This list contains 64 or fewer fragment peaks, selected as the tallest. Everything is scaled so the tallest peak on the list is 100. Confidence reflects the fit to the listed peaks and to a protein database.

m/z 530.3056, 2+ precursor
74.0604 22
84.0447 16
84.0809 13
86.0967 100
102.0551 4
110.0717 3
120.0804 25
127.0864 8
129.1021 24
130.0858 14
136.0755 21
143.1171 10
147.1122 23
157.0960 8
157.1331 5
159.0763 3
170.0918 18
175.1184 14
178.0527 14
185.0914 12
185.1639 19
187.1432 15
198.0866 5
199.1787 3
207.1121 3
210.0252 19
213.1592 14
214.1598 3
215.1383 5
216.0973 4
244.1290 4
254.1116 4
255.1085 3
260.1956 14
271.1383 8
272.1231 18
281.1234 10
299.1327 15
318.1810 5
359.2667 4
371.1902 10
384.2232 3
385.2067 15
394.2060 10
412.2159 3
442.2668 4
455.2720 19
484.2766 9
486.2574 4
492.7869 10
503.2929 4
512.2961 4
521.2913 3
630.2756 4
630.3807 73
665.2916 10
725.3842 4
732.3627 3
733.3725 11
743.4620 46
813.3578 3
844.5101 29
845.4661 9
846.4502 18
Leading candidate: GGTTLVD(cam)VLK (favoured)
Peak identities: 86.0967 imm. L/I; 630.3807 y5; 743.4620 y6; 844.5101 y7; 129.1021 y1-H2O; 147.1122 y1; 74.0604 imm. T; 185.1639 internal LV-CO; 272.1231 internal VD(cam); 385.2067 internal LVD(cam); 187.1432 internal TL-CO; 299.1327 b4-H2O; 213.1592 internal LV; 130.0858 y1-NH3; 260.1956 y2; 84.0809 imm. K-NH3; 492.7869 y9-H2O++; 371.1902 internal VD(cam)V; 484.2766 internal LVD(cam)V; 198.0866 b3-H2O; 215.1383 internal TL; 244.1290 internal VD(cam)-CO; 216.0973 b3; 486.2574 internal TLVD(cam); 359.2667 y3; 159.0763 internal GT; 412.2159 b5-H2O

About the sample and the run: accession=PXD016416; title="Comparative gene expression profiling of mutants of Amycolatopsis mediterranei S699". The analysed material came from Amycolatopsis mediterranei S699. Sample details: material: cells. Peptides were produced with trypsin as the protease. The data come from Q Exactive.